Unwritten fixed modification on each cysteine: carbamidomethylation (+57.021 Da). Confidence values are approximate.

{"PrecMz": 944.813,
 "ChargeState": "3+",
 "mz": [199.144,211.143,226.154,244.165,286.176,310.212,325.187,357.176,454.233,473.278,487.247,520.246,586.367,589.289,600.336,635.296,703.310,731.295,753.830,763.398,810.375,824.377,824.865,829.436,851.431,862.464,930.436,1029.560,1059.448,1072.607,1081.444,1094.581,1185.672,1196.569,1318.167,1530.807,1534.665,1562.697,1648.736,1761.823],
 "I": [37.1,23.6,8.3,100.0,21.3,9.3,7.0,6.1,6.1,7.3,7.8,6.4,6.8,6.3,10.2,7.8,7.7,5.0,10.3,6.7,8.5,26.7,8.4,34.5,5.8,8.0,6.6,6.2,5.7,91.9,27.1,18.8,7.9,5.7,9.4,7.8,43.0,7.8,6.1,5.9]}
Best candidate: VVSMDENFHPLNELIPLVYIQDPK, carrying a sodium ion in place of a proton (+21.982 Da) at an undetermined site
Estimated probability: 0.90
Not ruled out: nothing close
Source protein: Alpha-2-macroglobulin (A2M, P01023) | Measured neutral mass: 2831.417 Da
Ion assignments: y2 at 244.165; y9 at 1072.607; b13 at 1534.665; b2 at 199.144; b14 2+ at 824.377; internal-PL at 211.143; b3 at 286.176; y5 at 600.336; internal-PLV at 310.212; y2-H2O at 226.154; y7 at 862.464; y10 at 1185.672; y4 at 487.247; b11 2+ at 635.296; internal-PLVY at 473.278; internal-PLN at 325.187; y6 at 763.398; y17 2+ at 1029.560; internal-IQDP at 454.233; internal-IQD at 357.176; b9 at 1059.448

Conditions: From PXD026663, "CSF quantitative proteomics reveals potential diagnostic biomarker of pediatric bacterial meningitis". Sample organism: Homo sapiens. The sample: material: cerebrospinal fluid. Protease used: trypsin. The measurements were made on Q Exactive. Processing: isotope clusters collapsed and converted to charge 1; other peaks left as measured.